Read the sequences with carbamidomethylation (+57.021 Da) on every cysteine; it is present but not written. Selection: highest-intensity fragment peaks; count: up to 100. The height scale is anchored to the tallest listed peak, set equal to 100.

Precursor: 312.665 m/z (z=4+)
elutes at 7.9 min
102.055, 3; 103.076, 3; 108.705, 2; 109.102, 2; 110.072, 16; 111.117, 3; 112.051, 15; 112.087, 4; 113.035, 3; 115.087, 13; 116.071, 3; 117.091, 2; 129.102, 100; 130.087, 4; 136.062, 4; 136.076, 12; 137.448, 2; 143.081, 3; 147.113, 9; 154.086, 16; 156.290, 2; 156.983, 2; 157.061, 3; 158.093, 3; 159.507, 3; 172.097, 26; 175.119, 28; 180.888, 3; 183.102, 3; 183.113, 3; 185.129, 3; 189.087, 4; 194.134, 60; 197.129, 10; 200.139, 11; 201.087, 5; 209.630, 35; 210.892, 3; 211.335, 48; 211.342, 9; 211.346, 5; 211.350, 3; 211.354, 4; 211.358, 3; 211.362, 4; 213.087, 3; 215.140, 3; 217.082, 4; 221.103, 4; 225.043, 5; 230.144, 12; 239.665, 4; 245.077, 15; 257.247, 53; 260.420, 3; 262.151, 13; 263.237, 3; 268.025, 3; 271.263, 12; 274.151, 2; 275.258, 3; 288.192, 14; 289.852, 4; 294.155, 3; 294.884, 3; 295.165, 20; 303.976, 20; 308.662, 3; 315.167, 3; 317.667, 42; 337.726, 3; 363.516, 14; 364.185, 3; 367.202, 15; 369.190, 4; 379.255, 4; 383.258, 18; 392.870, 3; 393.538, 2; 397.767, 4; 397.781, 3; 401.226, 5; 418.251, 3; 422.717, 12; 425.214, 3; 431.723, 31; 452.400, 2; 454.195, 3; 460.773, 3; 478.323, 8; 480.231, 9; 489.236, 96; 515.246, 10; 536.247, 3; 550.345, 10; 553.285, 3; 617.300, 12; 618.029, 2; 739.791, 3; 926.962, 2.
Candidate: AAKDEVSESRR
Confidence: 0.99
Chemical formula: C49H86N18O20
Theoretical neutral mass: 1246.6266 Da
Source protein: Neurofilament light polypeptide (Nefl, P08551)
Location: 301-311
Species: Mus musculus
Assigned peaks: 175.119 [y1], 418.251 [y3], 209.630 [y3^2], 274.151 [y4^2], 183.102 [y4^3], 317.667 [y5^2], 367.202 [y6^2], 431.723 [y7^2], 489.236 [y8^2], 553.285 [y9^2], 369.190 [y9^3], 392.870 [y10^3], 143.081 [b2], 515.246 [b5], 158.093 [y1-NH3], 401.226 [y3-NH3], 617.300 [y5-NH3], 308.662 [y5-H2O^2], 422.717 [y7-H2O^2], 480.231 [y8-H2O^2], 115.087 [a2], 315.167 [AKD internal], 102.055 [immonium E], 112.087 [immonium R-NH3]

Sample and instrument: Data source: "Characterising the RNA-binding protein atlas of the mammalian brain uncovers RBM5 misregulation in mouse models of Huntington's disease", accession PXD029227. The biological source of the sample is Mus musculus. The sample: material: brain hemisphere dissociated cells; genotype: wild type (R6/2 littermate); treatment: not cross-linked; extract: oligo(dT) pull-down of RNA-bound peptides; method: Q Exactive HF, C18 nanoLC, DDA. The protease used was trypsin. Peptide fragmentation: HCD.